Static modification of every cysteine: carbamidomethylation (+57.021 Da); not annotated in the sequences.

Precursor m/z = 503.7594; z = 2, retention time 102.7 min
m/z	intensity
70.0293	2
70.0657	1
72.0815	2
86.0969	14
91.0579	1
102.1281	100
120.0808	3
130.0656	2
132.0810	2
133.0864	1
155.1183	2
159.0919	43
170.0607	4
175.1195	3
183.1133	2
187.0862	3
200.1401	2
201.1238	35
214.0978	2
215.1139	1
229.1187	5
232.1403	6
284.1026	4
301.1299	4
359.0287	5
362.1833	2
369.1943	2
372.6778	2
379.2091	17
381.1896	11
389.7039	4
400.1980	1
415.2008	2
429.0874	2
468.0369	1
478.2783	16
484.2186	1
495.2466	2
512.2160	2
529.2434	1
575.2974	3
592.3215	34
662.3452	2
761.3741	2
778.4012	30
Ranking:
#1 N(deam)LWNVFGR 98%
Modifications: deamidation on N1; Formula: C47H67N13O12; Calculated mass: 1005.5032 Da; Intensity explained: 63%; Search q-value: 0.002
Matched peaks: 72.0815 is Imm-V | 86.0969 is Imm-L/I | 120.0808 is Imm-F | 159.0919 is Imm-W | 175.1195 is y1 | 201.1238 is a2 | 215.1139 is y2-NH3 | 229.1187 is b2 | 232.1403 is y2 | 301.1299 is int. WN | 362.1833 is y3-NH3 | 379.2091 is y3 | 381.1896 is y6-NH3(2+) | 389.7039 is y6(2+) | 400.1980 is int. WNV | 415.2008 is b3 | 478.2783 is y4 | 495.2466 is parent-NH3(2+) | 512.2160 is b4-NH3 | 529.2434 is b4 | 575.2974 is y5-NH3 | 592.3215 is y5 | 761.3741 is y6-NH3 | 778.4012 is y6

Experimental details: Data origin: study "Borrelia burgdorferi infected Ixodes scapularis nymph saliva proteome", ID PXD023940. Experimental condition: organism: Ixodes scapularis; material: saliva. Protein digestion was performed with trypsin. The data come from Q Exactive.